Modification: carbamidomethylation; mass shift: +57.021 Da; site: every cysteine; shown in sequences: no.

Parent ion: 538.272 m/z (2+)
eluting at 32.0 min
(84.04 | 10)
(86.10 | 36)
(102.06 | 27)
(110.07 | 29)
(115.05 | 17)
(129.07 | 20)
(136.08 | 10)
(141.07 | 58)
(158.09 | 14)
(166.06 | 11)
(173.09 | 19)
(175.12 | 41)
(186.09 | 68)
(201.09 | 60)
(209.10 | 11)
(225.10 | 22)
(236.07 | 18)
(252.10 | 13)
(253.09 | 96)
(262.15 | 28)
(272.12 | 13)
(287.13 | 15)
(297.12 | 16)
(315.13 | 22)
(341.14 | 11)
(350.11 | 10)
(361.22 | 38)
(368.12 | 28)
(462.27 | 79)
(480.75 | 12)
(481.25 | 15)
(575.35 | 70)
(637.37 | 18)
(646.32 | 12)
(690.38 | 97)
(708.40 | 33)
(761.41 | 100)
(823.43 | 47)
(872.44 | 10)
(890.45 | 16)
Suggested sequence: GGAEADLTVSR [99%]
PTMs: none
Explained intensity: 65%
Bonds covered: 9 of 10
Source protein: Sarcosine dehydrogenase, mitochondrial (sardh, A0A8C4NZ72)
Species: Dicentrarchus labrax
Neutral mass: 1074.529 Da
Residues whose order the peaks leave open: none
Peak labels: 175.12 y1, 262.15 y2, 361.22 y3, 462.27 y4, 575.35 y5, 690.38 y6, 761.41 y7, 890.45 y8, 481.25 y9++, 115.05 b2, 186.09 b3, 315.13 b4, 872.44 y8-H2O, 297.12 b4-H2O, 158.09 a3, 287.13 a4, 129.07 internal GA, 173.09 internal AE-CO, 201.09 internal AE, 272.12 internal AEA, 84.04 imm(E-H2O), 86.10 imm(L/I), 102.06 imm(E)

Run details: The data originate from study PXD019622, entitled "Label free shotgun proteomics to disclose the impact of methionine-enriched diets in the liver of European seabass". Source species: Dicentrarchus labrax. Conditions of this sample: material: liver; time: 85 days of feeding. The digestion used trypsin. Measurements were performed with Q Exactive as the instrument.